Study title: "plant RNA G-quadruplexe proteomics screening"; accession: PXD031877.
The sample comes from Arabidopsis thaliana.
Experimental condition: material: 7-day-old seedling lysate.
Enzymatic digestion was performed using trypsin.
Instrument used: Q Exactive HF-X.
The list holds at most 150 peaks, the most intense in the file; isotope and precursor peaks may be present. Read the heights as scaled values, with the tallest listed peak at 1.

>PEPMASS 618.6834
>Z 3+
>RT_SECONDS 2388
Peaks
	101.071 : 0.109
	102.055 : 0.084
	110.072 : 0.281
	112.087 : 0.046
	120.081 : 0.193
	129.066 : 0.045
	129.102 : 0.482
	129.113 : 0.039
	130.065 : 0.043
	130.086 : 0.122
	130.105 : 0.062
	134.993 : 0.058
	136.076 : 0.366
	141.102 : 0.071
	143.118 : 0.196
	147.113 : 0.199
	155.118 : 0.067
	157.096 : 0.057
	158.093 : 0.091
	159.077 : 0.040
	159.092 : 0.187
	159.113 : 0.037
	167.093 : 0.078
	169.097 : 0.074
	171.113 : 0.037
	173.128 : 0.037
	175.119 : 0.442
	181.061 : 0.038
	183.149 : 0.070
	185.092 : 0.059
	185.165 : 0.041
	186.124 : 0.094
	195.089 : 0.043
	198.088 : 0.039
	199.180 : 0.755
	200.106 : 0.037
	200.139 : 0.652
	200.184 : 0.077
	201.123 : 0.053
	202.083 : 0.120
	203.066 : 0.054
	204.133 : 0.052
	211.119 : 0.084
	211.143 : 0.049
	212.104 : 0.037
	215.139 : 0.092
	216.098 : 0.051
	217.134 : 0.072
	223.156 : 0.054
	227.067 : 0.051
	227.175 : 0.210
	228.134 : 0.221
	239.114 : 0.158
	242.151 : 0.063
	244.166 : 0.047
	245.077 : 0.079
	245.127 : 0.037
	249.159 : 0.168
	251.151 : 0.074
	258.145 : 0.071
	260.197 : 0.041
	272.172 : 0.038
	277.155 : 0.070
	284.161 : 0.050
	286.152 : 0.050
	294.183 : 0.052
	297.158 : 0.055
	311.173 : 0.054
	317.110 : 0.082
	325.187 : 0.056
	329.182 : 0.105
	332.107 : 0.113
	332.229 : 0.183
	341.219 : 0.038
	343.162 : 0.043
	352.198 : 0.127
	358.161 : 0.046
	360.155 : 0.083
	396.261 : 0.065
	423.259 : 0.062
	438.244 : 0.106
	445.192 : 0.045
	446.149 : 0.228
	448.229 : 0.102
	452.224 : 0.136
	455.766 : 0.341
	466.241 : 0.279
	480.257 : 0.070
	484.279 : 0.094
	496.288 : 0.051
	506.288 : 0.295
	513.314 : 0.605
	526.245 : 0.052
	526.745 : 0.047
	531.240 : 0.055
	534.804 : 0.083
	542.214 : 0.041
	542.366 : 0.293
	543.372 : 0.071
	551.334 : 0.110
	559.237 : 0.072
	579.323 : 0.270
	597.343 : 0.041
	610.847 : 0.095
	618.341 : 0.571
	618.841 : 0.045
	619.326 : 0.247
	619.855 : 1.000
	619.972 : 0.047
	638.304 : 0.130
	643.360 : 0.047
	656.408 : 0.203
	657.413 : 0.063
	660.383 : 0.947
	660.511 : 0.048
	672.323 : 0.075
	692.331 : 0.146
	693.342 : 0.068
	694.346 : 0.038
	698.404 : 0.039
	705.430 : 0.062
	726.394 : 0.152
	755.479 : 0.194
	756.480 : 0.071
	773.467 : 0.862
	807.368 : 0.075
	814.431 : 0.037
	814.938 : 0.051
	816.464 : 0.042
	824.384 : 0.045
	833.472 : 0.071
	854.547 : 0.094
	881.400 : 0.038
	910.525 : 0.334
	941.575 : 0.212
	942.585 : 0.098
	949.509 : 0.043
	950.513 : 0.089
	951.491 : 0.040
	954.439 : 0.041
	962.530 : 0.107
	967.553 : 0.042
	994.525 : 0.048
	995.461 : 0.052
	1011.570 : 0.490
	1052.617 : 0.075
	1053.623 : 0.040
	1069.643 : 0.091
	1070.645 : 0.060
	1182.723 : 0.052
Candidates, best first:
#1 IINSDEIQSVVNPIK[+57.0215]K [75%]
Observed mass: 1853.028 Da
Annotated peaks: 101.07 -> immonium Q | 102.06 -> immonium E | 129.10 -> y1-H2O | 130.09 -> y1-NH3 | 147.11 -> y1 | 199.18 -> a2 | 200.18 -> a2 isotope | 227.18 -> b2 | 332.23 -> y2 | 341.22 -> b3 | 526.25 -> b5-NH3 | 542.37 -> y4 | 543.37 -> y4 isotope | 656.41 -> y5 | 657.41 -> y5 isotope | 672.32 -> b6 | 755.48 -> y6 | 756.48 -> y6 isotope | 814.43 -> y14++ | 814.94 -> y14++ isotope | 854.55 -> y7 | 941.58 -> y8 | 942.59 -> y8 isotope | 1052.62 -> y9-NH3 | 1053.62 -> y9-NH3 isotope | 1069.64 -> y9 | 1070.65 -> y9 isotope | 1182.72 -> y10